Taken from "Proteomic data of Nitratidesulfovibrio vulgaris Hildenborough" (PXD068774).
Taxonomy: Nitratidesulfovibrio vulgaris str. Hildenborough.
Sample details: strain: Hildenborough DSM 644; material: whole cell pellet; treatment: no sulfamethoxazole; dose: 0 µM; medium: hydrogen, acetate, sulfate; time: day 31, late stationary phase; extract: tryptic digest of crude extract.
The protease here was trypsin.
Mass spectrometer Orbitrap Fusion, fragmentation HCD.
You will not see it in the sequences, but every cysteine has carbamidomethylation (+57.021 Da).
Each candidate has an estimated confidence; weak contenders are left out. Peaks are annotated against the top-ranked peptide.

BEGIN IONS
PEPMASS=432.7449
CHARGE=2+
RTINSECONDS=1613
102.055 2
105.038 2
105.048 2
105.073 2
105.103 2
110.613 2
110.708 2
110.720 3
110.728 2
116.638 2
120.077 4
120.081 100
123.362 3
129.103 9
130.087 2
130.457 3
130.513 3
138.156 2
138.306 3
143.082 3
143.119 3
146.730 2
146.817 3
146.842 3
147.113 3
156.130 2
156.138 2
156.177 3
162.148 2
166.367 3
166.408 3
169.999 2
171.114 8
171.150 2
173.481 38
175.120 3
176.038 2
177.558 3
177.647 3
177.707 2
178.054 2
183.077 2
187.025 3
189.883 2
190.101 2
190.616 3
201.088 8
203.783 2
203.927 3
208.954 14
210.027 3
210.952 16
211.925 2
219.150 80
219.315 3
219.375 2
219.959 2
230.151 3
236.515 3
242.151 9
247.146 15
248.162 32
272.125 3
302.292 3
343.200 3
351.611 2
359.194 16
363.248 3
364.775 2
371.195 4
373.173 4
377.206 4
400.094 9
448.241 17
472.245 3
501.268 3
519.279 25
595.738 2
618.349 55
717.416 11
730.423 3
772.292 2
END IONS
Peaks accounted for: 147.113 y1, 248.162 y2, 377.206 y3, 448.241 y4, 519.279 y5, 618.349 y6, 717.416 y7, 247.146 b2, 129.103 y1-H2O, 130.087 y1-NH3, 230.151 y2-H2O, 359.194 y3-H2O, 501.268 y5-H2O, 219.150 a2, 143.082 internal AA, 143.119 internal VA-CO, 171.114 internal VA, 183.077 internal AE-H2O, 201.088 internal AE, 242.151 internal VAA, 272.125 internal AAE, 371.195 internal VAAE, 373.173 internal AAET, 102.055 imm(E), 120.081 imm(F)
Proposed sequence: FVVAAETK
Conf.: near certain, 99%
Modified residues: none
Precursor error: -0.0 ppm
Matched intensity: 67%
Bond coverage: 7 of 7
Protein match: TPR domain protein (DVU_1930, Q72AR2)
Location: 145-152
Protein's organism: Nitratidesulfovibrio vulgaris
Neutral mass: 863.475 Da